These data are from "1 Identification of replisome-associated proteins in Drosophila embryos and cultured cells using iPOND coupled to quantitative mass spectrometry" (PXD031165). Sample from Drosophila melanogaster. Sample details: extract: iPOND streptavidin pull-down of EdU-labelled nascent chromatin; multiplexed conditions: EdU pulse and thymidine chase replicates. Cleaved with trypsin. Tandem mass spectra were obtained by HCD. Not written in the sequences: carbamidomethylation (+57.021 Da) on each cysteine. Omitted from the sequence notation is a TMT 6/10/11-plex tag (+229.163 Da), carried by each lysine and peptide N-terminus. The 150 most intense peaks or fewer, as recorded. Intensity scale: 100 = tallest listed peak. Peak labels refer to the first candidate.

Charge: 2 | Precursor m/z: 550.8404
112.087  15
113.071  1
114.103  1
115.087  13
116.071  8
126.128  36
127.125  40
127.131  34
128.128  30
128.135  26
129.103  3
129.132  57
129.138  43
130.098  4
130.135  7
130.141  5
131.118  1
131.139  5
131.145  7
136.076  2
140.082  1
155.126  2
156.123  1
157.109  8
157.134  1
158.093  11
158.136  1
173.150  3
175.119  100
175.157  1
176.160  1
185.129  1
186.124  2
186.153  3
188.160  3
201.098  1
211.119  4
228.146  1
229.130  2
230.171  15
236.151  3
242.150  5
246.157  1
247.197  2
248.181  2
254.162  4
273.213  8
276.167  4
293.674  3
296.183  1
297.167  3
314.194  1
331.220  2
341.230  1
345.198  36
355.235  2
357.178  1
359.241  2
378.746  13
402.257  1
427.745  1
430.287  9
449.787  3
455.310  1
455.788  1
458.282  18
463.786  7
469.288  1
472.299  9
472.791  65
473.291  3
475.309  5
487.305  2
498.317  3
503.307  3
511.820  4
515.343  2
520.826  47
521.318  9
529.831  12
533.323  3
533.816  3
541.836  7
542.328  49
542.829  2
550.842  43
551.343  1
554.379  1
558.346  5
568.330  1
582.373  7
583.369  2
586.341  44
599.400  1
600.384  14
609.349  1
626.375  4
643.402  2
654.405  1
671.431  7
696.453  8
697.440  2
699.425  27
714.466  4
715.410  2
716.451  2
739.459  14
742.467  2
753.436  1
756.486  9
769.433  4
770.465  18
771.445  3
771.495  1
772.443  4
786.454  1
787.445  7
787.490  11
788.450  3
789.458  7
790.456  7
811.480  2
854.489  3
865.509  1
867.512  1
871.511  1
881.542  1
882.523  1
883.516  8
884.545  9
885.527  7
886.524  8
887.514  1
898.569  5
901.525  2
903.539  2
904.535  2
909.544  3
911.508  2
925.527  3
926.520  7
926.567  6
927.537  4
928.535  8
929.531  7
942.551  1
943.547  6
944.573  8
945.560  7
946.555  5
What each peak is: 175.119 -> y1 | 129.132 -> tag reporter | 542.328 -> parent-NH3++ | 586.341 -> b3 | 550.842 -> parent++ | 129.138 -> tag reporter | 127.125 -> tag reporter | 126.128 -> tag reporter | 345.198 -> b1 | 127.131 -> tag reporter | 128.128 -> tag reporter | 699.425 -> b4 | 128.135 -> tag reporter | 458.282 -> b2 | 770.465 -> b5 | 112.087 -> imm R-NH3 | 230.171 -> tag ion | 739.459 -> y6-NH3 | 378.746 -> y6++ | 158.093 -> y1-NH3 | 430.287 -> a2 | 756.486 -> y6 | 157.109 -> y1-H2O | 541.836 -> parent-H2O++ | 131.145 -> tag reporter | 671.431 -> a4 | 130.135 -> tag reporter | 463.786 -> b6++ | 926.567 -> b6 | 242.150 -> IQ internal | 130.141 -> tag reporter | 558.346 -> a3 | 898.569 -> a6 | 131.139 -> tag reporter | 626.375 -> y5-NH3 | 909.544 -> b6-NH3 | 498.317 -> y4-NH3 | 542.829 -> parent-NH3++ 13C | 643.402 -> y5 | 742.467 -> a5 | 355.235 -> IQL internal | 515.343 -> y4 | 331.220 -> y2 | 551.343 -> parent++ 13C | 314.194 -> y2-NH3 | 402.257 -> y3 | 157.134 -> LA-CO internal | 753.436 -> b5-NH3 | 469.288 -> QLAR internal | 228.146 -> AR internal | 568.330 -> b3-H2O | 185.129 -> LA internal | 341.230 -> LAR internal
Best hit: DIQLARR
Confidence in the match: 99%
PTMs: only the fixed ones
Elemental formula: C44[13C]4H86N15[15N]O13
Precursor error: -0.2 ppm
Explained intensity: 63%
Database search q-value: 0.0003
Observed mass: 1099.666 Da
Residues the ladder does not order: none